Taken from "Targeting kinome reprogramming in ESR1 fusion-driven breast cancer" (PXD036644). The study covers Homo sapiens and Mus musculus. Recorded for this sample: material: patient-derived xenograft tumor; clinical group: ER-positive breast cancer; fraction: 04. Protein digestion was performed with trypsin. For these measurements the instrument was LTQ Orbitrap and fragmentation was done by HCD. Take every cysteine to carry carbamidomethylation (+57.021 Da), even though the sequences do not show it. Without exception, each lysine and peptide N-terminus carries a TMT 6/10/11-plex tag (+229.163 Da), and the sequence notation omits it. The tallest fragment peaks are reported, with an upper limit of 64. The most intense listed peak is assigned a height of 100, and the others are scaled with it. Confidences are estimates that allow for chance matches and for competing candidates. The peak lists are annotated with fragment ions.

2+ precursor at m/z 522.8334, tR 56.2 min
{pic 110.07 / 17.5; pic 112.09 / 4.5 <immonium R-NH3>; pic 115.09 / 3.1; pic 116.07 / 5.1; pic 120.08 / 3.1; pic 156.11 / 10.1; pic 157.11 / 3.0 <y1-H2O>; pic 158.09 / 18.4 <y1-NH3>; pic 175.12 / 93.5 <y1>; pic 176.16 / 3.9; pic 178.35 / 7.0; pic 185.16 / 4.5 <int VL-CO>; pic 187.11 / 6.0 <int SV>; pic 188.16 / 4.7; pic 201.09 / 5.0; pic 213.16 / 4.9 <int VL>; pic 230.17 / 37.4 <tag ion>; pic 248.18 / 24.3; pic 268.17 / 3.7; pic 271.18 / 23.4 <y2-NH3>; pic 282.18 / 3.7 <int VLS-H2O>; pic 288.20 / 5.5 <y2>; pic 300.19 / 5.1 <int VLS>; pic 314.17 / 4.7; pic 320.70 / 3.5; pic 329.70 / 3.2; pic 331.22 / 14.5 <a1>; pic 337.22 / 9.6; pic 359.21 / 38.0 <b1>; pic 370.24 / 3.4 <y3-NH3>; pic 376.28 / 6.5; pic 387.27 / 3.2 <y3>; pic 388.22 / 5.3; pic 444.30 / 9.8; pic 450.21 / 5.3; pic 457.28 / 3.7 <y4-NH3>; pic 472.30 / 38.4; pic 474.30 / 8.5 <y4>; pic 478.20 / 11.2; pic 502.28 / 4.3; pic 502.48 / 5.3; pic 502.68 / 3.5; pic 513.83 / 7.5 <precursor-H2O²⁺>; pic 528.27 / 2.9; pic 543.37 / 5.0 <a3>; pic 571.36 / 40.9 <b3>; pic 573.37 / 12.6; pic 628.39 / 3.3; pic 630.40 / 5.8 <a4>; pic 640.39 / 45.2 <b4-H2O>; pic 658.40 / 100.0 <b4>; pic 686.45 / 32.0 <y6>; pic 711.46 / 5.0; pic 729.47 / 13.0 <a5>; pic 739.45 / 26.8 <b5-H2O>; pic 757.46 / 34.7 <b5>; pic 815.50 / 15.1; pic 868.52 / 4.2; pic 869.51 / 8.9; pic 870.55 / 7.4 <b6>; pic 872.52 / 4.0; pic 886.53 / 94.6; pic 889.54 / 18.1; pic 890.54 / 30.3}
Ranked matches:
#1 EVLSVIR (confidence 0.75)
#2 EIVSVLR (confidence 0.10)
#3 EVISVLR (confidence 0.10)
Precursor neutral mass: 1043.652 Da